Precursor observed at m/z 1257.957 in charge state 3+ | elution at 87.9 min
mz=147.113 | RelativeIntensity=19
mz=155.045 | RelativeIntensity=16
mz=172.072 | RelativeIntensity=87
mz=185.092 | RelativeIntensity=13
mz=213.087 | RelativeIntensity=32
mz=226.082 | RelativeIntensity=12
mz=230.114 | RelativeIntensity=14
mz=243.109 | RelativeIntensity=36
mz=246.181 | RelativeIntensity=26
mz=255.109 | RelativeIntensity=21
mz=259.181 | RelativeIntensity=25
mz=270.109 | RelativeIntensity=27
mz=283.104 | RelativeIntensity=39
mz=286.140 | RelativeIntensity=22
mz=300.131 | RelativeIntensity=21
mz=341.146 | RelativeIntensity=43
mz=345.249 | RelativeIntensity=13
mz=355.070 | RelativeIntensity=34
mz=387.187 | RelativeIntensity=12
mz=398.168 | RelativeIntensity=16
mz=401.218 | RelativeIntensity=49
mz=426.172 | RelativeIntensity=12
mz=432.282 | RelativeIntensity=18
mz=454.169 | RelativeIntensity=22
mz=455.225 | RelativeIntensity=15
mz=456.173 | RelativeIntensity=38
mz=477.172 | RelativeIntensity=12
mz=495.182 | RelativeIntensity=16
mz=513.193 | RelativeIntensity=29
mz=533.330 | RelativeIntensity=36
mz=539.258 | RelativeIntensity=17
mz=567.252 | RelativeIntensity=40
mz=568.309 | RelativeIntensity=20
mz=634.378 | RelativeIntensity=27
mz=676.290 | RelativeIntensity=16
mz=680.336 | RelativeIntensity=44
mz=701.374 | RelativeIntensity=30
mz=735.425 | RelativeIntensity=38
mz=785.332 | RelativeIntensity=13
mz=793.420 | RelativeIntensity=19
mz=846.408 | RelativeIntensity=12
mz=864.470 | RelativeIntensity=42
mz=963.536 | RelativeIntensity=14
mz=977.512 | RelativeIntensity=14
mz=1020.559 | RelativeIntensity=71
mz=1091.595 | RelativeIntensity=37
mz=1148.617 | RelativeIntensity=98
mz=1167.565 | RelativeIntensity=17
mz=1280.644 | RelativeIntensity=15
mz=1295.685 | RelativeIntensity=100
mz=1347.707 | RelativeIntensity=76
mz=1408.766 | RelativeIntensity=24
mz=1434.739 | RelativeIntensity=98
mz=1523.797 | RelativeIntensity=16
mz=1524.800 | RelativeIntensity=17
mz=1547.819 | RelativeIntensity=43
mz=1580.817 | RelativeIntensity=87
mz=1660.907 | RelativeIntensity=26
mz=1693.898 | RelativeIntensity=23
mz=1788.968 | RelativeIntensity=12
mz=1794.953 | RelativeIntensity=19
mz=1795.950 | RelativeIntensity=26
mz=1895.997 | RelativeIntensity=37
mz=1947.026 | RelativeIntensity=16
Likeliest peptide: GNAGPDQDSELLSDNHILTTIGDIFGAGVETTTSVVK
Confidence: almost certain
Modifications: none
Formula: C161H259N43O61
Calculated mass: 3770.8487 Da
Intensity explained: 63%
Precursor neutral mass: 3770.849 Da
Residues whose order the peaks leave open: G1-N2, P5-L18
Fragment ions:
- y13, 1295.685
- y12, 1148.617
- b2, 172.072
- y16, 1580.817
- y10, 1020.559
- internal PDQ, 341.146
- y8, 864.470
- b4-17, 283.104
- internal PDQD, 456.173
- y7, 735.425
- y11, 1091.595
- y19, 1895.997
- b3, 243.109
- y5, 533.330
- internal PD, 213.087
- internal GPD, 270.109
- y6, 634.378
- y18 13C, 1795.950
- y2, 246.181
- y14, 1408.766
- y17, 1693.898
- internal SDNH, 454.169
- internal IGD, 286.140
- b4, 300.131
- y1, 147.113
- y18, 1794.953
- y4, 432.282
- y15 13C, 1524.800
- y15, 1523.797
- internal GPDQ, 398.168
- b2-17, 155.045
- b6-17, 495.182
- y9, 963.536
- internal PD-28, 185.092
- y3, 345.249
- internal TIGD, 387.187
- b3-17, 226.082

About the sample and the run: Biological source: Homo sapiens. Ions fragmented via HCD.